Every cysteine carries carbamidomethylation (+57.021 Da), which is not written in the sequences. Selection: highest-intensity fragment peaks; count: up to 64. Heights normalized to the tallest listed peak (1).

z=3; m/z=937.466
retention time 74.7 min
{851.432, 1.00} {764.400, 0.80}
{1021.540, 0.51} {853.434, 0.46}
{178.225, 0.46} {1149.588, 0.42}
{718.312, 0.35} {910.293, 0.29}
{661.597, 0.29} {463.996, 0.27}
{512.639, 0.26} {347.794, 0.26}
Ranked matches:
- GATESDDPAYTDVLIIGAGISGINAAYR, 60%
Observed mass: 2809.376 Da
Fragment assignments: 764.400 is y7, 851.432 is y8, 1021.540 is y10, 1149.588 is y12

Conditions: The analysed material came from Mycolicibacterium smegmatis. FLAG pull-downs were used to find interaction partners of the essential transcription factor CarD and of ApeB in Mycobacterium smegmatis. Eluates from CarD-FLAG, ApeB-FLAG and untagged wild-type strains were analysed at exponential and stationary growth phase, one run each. Recorded for this sample: material: cells; genotype: wild type (untagged); time: stationary phase (24 h); medium: Middlebrook 7H9 with 0.2% glycerol and 0.05% Tween 80; extract: anti-FLAG immunoprecipitation eluate. Enzyme used for proteolysis: trypsin. MS2 spectra: HCD, acquired on Orbitrap Fusion Lumos.